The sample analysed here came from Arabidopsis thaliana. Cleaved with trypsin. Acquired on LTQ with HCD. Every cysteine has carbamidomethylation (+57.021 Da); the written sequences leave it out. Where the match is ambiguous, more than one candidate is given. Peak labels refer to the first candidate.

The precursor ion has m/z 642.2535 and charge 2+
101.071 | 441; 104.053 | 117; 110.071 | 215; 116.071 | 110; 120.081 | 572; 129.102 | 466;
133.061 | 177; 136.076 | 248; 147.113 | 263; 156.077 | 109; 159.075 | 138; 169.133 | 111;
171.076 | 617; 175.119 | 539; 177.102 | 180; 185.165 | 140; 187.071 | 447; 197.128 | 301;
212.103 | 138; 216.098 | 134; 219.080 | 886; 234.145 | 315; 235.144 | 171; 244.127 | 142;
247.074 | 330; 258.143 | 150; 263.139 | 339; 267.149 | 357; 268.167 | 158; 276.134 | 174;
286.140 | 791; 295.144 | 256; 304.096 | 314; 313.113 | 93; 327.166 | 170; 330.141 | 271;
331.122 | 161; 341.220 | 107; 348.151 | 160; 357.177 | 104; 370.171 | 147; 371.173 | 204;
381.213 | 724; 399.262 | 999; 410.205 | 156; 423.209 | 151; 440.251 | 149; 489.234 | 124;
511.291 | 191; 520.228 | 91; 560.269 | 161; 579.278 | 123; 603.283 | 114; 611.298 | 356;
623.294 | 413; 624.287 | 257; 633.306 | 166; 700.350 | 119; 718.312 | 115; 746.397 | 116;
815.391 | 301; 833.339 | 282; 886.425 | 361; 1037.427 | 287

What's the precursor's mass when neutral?
The calculation (m/z − 1.00728) × 2 returns 1282.492 Da.

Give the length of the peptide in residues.
It contains 11 residues.

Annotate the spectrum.
m/z 147.11: y1+ +K
m/z 603.28: y5+
m/z 718.31: y6+ +D
m/z 833.34: y7+ +D
m/z 1037.43: y9+ +GF
m/z 247.07: b2+ +DM
m/z 304.10: b3+ +G
m/z 129.10: y1-H2O+
m/z 244.13: y2-NH3+
m/z 219.08: a2+
m/z 104.05: M immonium
m/z 120.08: F immonium

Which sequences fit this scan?
- DMGFDDNNNNK, probability 99%

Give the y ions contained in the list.
y1, y5, y6, y7 and y9.

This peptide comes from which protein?
Rho GDP-dissociation inhibitor 1 (GDI1, Q9SFC6), residues 9 to 19.

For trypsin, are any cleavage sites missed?
None were missed.

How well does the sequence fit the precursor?
The error is +3.1 ppm relative to the theoretical m/z of 642.2515.